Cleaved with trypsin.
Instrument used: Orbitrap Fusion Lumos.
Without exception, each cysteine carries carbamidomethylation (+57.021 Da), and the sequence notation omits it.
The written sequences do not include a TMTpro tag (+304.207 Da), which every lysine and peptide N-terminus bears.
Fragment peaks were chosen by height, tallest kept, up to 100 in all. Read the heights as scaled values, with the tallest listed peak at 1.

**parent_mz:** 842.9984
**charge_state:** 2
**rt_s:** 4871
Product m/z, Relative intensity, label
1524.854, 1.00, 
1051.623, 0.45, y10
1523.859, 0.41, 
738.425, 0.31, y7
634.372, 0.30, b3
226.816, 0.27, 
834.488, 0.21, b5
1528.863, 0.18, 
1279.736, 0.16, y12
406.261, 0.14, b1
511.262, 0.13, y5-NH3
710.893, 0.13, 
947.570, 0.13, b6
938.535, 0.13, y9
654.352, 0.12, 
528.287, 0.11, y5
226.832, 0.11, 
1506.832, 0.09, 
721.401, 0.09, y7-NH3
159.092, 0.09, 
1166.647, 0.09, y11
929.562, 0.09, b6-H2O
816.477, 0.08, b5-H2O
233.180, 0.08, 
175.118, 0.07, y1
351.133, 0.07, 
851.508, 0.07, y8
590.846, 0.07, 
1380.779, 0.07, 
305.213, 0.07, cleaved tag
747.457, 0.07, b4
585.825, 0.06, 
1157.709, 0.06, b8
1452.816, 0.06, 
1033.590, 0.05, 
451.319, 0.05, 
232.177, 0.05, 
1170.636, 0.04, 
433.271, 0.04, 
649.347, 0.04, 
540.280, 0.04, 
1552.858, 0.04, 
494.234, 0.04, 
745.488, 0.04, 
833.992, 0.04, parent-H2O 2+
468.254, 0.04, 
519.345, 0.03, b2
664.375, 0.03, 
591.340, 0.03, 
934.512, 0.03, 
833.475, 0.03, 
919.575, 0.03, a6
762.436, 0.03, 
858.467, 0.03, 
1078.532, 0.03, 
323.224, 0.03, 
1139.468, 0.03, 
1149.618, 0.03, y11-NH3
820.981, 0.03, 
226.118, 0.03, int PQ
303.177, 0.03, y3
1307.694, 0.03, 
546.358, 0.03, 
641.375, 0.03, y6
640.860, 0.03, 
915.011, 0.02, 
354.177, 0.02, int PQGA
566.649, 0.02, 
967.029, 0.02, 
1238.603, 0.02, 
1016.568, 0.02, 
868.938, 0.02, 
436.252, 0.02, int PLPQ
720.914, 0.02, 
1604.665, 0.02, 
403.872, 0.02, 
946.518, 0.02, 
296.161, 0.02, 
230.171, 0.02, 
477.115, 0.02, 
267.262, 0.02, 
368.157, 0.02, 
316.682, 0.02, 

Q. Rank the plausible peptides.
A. TLDLSIPLPQGAR (99%)

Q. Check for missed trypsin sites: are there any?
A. The peptide contains none.

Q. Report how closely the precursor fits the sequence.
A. Error in ppm: -1.3 (calculated m/z 842.9995).

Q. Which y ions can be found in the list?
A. y1, y3, y5, y6, y7, y8, y9, y10, y11 and y12.